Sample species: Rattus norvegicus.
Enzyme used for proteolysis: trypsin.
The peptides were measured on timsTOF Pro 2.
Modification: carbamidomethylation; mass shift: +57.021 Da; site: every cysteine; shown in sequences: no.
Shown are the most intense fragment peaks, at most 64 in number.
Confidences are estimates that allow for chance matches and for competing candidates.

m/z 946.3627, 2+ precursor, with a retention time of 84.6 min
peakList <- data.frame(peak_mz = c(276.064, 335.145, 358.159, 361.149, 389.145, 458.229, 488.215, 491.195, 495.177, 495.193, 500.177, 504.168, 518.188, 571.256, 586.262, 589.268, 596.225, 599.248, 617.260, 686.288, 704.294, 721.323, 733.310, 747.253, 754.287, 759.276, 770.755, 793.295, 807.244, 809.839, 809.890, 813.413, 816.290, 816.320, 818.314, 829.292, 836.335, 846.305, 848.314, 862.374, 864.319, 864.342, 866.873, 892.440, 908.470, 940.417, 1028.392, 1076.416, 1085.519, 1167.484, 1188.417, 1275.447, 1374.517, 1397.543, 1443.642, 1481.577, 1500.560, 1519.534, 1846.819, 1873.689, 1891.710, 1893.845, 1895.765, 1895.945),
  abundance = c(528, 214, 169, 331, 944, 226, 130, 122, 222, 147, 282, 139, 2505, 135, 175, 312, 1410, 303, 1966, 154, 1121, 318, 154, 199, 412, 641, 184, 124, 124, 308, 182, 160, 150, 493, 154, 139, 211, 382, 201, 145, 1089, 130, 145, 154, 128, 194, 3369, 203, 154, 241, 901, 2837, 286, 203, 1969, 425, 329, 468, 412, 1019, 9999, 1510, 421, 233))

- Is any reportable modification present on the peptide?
  No, there is none to report.

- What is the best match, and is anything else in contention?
  CDLEVSCPDGYTCCR [99%]

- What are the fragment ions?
  y2 +CR at 335.145 | y3 +C at 495.177 | y4 +T at 596.225 | y6 +GY at 816.320 | y8 +PD at 1028.392 | y9 +C at 1188.417 | y10 +S at 1275.447 | y11 +V at 1374.517 | b2 +CD at 276.064 | b3 +L at 389.145 | b4 +E at 518.188 | b5 +V at 617.260 | b6 +S at 704.294 | b7 +C at 864.319 | b9 +PD at 1076.416 | b12 +GYT at 1397.543 | b4-H2O at 500.177 | b5-H2O at 599.248 | b6-H2O at 686.288 | b7-H2O at 846.305 | a3 at 361.149 | prec at 1891.710 | int. DLE at 358.159